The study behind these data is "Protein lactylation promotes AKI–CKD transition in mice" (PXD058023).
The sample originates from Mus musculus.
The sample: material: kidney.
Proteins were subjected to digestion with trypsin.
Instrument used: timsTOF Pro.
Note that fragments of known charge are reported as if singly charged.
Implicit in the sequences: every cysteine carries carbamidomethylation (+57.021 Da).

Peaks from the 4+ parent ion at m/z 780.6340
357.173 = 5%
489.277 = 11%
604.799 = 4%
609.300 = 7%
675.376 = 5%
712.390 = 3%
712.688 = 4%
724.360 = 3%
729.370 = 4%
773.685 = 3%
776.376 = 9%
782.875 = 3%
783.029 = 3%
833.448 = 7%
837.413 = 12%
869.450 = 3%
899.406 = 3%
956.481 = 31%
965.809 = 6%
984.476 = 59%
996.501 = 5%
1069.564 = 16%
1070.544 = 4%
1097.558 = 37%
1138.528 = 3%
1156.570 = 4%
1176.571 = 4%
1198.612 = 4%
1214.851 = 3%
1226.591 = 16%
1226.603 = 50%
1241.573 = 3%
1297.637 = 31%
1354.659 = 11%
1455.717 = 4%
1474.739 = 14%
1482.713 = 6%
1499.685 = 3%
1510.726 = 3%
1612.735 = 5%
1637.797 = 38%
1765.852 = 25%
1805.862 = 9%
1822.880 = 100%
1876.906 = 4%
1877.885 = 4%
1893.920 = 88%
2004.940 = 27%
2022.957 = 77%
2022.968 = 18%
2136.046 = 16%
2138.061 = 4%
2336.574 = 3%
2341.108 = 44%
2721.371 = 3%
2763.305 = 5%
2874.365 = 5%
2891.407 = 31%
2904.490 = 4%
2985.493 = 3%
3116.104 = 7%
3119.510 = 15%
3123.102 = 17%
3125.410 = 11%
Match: DIQEHK[hydroxyisobutyryl]FIEAGQYNNHLYGTSVQSVR (prob. 90%)
PTMs: hydroxyisobutyrylation on K6; Explained intensity: 73%; Species: Mus musculus; Observed mass: 3118.507 Da; Order not shown by the fragments: D1-I2, E4-K6, N14-L17, G19-T20, S21-V22, Q23-R26
Ions assigned: 1822.880 [y16]; 1893.920 [y17]; 984.476 [b7]; 1226.603 [b9]; 1637.797 [y14]; 1097.558 [b8]; 1297.637 [b10]; 956.481 [a7]; 2891.407 [y24]; 2004.940 [y18-H2O]; 1765.852 [y15]; 2022.968 [y18]; 1069.564 [a8]; 2136.046 [y19]; 3119.510 [p]; 1474.739 [y13]; 837.413 [b6]; 1354.659 [b11]; 489.277 [y4]; 1805.862 [y16-NH3]; 776.376 [p-NH3⁴⁺]; 833.448 [y8]; 609.300 [QEHK[hydroxyisobutyryl] internal]; 1482.713 [b12]; 2763.305 [y23]; 675.376 [y6]; 996.501 [y9]; 2874.365 [y24-NH3]; 357.173 [b3]; 604.799 [b9-H2O²⁺]; 712.688 [y19³⁺]; 1876.906 [y17-NH3]; 1198.612 [a9]